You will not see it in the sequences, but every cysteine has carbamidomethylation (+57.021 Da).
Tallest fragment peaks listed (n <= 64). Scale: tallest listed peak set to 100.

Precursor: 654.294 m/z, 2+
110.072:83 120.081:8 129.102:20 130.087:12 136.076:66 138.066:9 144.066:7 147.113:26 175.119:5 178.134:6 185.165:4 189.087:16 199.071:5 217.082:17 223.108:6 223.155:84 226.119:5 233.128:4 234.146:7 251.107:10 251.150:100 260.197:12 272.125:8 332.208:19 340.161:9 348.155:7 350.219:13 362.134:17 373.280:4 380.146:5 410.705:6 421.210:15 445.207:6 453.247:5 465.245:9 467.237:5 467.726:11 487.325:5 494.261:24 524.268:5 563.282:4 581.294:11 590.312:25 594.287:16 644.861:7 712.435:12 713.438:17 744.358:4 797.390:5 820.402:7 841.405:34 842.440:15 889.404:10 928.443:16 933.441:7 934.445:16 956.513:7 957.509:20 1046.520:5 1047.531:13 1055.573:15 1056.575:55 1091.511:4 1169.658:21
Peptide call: DTYSPYSPYSK
Match confidence: secure, 99%
Formula: C60H82N12O21
Theoretical neutral mass: 1306.5717 Da
Bonds covered: 8 of 10
Stretches of unproven order: D1-T2, P8-Y9
Peak labels:
imm(Y)	136.076
y7	841.405
y1	147.113
y4	494.261
y1-H2O	129.102
b3-H2O	362.134
b2	217.082
y8	928.443
a2	189.087
y7^2+	421.210
y1-NH3	130.087
y5	581.294
internal YSP	348.155
y2	234.146
internal PYSP	445.207
b2-H2O	199.071
b3	380.146
y6	744.358
y5-H2O	563.282
y9	1091.511

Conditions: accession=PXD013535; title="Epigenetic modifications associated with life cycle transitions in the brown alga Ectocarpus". Sample from Ectocarpus siliculosus. Sample conditions: strain: Ec32; material: histones from isolated nuclei; extract: acid-extracted histones, SDS-PAGE gel band, protease digest. Protease: trypsin. Instrument: Q Exactive HF-X (fragmentation by HCD).